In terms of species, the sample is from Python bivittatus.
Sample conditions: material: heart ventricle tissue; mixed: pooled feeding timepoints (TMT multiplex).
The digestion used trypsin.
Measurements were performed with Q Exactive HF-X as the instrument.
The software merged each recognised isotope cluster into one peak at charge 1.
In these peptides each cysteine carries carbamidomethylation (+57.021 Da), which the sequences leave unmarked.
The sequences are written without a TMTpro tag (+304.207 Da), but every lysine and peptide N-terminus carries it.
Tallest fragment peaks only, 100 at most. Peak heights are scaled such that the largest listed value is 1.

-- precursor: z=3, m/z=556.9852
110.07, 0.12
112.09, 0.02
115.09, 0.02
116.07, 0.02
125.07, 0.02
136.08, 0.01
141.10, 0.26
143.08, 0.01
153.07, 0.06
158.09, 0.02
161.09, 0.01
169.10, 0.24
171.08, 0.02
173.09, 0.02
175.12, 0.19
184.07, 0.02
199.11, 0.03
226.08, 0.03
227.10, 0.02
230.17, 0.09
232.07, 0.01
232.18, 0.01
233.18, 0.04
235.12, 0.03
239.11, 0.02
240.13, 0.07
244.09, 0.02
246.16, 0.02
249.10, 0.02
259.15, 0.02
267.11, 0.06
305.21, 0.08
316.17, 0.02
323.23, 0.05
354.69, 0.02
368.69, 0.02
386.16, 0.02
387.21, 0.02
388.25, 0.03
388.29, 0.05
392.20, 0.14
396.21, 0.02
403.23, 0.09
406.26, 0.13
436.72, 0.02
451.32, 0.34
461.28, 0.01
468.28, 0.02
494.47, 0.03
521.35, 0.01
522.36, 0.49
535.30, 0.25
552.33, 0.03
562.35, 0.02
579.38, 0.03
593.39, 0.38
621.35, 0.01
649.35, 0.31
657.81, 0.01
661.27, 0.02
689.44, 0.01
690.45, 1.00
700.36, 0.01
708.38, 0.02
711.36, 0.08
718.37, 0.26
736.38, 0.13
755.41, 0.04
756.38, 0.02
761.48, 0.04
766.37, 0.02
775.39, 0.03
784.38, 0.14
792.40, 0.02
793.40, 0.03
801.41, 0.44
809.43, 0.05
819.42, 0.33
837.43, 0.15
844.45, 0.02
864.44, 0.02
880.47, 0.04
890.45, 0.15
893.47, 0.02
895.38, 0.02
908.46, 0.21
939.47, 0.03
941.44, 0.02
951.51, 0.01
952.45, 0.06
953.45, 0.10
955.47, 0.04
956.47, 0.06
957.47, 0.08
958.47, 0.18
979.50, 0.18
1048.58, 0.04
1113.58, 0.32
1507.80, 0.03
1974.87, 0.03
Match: TENSTAAPAAK (very high)
Chemical formula: C59[13C]14H123N15[15N]4O24 | Theoretical neutral mass: 1667.9339 Da | Precursor mass error: -0.1 ppm | Source protein: Histone H1.0 (LOC103050961, A0A9F2WJ94) | Taxon: Python bivittatus | Observed mass: 1667.934 Da | Residues whose order the peaks leave open: none
Assigned peaks: [(690.45, "y4"), (522.36, "y2"), (593.39, "y3"), (451.32, "y1"), (819.42, "b5-H2O"), (649.35, "b3"), (718.37, "b4-H2O"), (141.10, "internal AP-CO"), (535.30, "b2"), (169.10, "internal AP"), (908.46, "b6"), (979.50, "b7"), (890.45, "b6-H2O"), (837.43, "b5"), (406.26, "b1"), (736.38, "b4"), (305.21, "cleaved tag"), (240.13, "internal AAP"), (809.43, "a5"), (880.47, "a6"), (761.48, "y5"), (226.08, "internal EN-H2O"), (708.38, "a4"), (115.09, "internal AA-CO"), (173.09, "internal TA"), (244.09, "internal EN"), (143.08, "internal AA"), (951.51, "a7"), (621.35, "a3")]